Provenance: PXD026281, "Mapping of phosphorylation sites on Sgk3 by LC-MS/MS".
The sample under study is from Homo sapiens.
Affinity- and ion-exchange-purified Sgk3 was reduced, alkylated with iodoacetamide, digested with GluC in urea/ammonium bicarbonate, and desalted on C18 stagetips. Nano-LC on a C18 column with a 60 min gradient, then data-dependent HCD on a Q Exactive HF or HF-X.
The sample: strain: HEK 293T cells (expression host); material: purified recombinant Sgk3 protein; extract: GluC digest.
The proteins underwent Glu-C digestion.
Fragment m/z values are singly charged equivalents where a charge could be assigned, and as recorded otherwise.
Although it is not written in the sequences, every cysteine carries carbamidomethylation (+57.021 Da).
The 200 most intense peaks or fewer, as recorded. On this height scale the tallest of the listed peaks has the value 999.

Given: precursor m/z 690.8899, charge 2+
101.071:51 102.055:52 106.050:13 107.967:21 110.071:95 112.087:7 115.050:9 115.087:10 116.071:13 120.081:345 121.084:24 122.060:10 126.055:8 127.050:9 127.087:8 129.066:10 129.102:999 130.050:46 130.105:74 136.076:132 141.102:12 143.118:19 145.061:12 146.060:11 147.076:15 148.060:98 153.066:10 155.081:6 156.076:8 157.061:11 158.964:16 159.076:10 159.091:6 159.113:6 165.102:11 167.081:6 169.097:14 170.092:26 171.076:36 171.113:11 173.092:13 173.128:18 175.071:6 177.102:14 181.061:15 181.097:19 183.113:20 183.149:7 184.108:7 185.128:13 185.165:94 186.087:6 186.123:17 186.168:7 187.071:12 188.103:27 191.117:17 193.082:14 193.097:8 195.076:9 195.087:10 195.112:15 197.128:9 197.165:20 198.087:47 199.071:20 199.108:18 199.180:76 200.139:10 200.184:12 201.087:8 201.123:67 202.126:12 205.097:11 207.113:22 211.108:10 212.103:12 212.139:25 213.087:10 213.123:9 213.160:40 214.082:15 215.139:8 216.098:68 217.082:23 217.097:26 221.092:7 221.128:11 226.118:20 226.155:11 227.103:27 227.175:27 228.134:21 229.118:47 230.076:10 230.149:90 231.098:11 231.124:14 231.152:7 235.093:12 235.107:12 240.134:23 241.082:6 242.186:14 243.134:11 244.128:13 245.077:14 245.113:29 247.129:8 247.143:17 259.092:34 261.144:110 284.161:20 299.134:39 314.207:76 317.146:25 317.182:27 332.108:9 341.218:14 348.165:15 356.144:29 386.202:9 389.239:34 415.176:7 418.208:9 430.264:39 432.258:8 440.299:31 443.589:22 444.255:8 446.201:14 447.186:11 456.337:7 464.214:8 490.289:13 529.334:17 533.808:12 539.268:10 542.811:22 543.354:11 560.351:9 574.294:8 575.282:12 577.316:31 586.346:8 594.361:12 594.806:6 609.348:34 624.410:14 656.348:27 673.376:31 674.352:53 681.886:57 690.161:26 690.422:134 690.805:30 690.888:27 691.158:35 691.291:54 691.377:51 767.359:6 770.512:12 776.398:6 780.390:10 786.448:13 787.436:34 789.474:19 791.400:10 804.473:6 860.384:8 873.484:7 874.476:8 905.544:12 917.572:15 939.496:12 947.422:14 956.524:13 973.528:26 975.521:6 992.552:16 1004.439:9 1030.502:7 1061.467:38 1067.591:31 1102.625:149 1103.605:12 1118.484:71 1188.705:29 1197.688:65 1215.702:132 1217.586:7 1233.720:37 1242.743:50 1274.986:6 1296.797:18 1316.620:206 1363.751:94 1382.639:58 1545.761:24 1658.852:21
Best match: QSTFKVLSTKIE (prob. 0.99)
Modifications: none | Explained intensity: 27% | Backbone bonds with an ion: 9 of 11 | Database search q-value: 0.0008 | Taxon: Homo sapiens | Observed mass: 1379.765 Da | Order taken from the database: Q1-S2, V6-L7
Ion assignments:
imm(F) 120.08
b10-H2O 1102.63
b11-H2O 1215.70
y2 261.14
y1 148.06
b2 216.10
precursor-H2O²⁺ 681.89
b6-NH3 674.35
imm(E) 102.06
a1 101.07
b2-H2O 198.09
y1-H2O 130.05
b3-H2O 299.13
int LSTK 430.26
b11 1233.72
b7-NH3 787.44
y3 389.24
y5 577.32
a2 188.10
precursor²⁺ 690.89
int STK 317.18
b3 317.15
imm(F) iso1 121.08
b2-NH3 199.07
y7 789.47
y8 917.57
b4-H2O 446.20
b7-H2O 786.45
y4 490.29
b10-NH3 1103.61
b5-NH3 575.28
y2-H2O 243.13
b4-NH3 447.19
b8-NH3 874.48
b5-H2O 574.29
b4 464.21
b8-H2O 873.48
b9-NH3 975.52